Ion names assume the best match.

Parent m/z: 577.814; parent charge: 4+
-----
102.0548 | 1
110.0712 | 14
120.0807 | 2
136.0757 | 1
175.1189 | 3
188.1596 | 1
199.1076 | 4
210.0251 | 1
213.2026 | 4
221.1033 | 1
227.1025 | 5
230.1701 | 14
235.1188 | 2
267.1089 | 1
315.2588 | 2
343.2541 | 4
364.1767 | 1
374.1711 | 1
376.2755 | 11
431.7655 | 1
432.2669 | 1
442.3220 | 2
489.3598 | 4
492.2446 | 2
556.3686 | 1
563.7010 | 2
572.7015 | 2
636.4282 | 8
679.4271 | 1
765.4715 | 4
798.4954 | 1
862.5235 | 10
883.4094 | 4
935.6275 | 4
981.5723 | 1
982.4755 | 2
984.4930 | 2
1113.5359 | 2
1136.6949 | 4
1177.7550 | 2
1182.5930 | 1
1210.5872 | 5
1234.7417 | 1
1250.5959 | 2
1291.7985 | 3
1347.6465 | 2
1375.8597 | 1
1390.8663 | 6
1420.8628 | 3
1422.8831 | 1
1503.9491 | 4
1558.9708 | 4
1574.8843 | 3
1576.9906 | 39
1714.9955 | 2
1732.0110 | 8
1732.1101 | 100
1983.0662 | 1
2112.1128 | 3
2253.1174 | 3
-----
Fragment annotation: 102.0548 -> immonium E, 110.0712 -> immonium H, 120.0807 -> immonium F, 230.1701 -> cleaved tag, 376.2755 -> y1, 431.7655 -> y5^2+, 432.2669 -> y5^2+ M+1, 489.3598 -> y2, 636.4282 -> y3, 765.4715 -> y4, 862.5235 -> y5, 981.5723 -> y6-H2O, 982.4755 -> b9, 1983.0662 -> y15, 2112.1128 -> y16
Match: VPEARPNSMVVEHPEFLK(+229.16) (prob. 90%)
PTMs: a TMT 6/10/11-plex tag on K18
Calculated monoisotopic mass: 2307.2248 Da
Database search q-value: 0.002
Order taken from the database: V1-P2, A4-M9, V10-H13

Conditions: The specimen is from Homo sapiens. The sample: material: esophageal biopsy; multiplexed: Barrett's esophagus, paired adjacent normal and non-Barrett's control biopsies. Peptides were generated by digestion with trypsin. Data were collected on Q Exactive HF-X. Peaks come from MaxQuant's processed lists, in which most multiply charged fragments are given as 1+.